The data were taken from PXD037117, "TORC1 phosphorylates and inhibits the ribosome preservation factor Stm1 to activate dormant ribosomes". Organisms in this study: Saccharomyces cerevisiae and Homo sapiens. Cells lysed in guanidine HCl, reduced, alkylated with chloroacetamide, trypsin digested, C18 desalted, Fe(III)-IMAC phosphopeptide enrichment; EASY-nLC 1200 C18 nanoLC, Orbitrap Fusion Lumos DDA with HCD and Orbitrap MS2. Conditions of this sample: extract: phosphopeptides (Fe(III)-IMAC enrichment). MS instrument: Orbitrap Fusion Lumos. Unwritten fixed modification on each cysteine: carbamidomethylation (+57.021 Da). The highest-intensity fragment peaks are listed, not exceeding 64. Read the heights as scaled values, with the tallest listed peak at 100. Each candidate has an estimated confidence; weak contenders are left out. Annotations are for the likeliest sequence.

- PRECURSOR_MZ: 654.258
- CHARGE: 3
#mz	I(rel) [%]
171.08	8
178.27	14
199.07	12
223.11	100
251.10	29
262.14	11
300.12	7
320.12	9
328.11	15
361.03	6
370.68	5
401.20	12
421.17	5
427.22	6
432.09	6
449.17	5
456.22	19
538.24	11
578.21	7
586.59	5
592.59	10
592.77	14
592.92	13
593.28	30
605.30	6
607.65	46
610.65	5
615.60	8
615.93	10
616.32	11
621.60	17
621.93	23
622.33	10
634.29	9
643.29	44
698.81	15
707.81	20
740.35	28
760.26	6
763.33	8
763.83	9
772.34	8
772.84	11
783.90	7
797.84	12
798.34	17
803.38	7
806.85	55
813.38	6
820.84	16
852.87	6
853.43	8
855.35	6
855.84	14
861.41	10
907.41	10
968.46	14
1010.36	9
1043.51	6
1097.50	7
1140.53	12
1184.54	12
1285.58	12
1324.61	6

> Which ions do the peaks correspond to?
223.11,a2
251.10,b2
262.14,y2
320.12,b3-H3PO4
370.68,y6^2
427.22,y7^2
449.17,b4-H3PO4
456.22,y4
578.21,b5-H3PO4
592.77,y10^2
593.28,y5
621.60,parent-H3PO4^3
621.93,parent-H3PO4^3 13C
634.29,y11-H2O^2
643.29,y11^2
698.81,y12-H2O^2
707.81,y12^2
740.35,y6
763.33,y13-H2O^2
763.83,y13-NH3^2
772.34,y13^2
772.84,y13^2 13C
806.85,y14-H3PO4^2
853.43,y7
855.84,y14^2
968.46,y8
1010.36,b9-H3PO4
1097.50,y9
1184.54,y10
1285.58,y11

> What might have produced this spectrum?
1. SYS(ph)EETSEDIFHGHDK (0.98)

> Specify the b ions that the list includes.
b2.

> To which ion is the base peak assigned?
The ion a2 gives the peak at m/z 223.11; it corresponds to the first 2 residues (SY), charge 1+, minus CO.

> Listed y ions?
y2, y4, y5, y6, y7, y8, y9, y10, y11, y12, y13 and y14.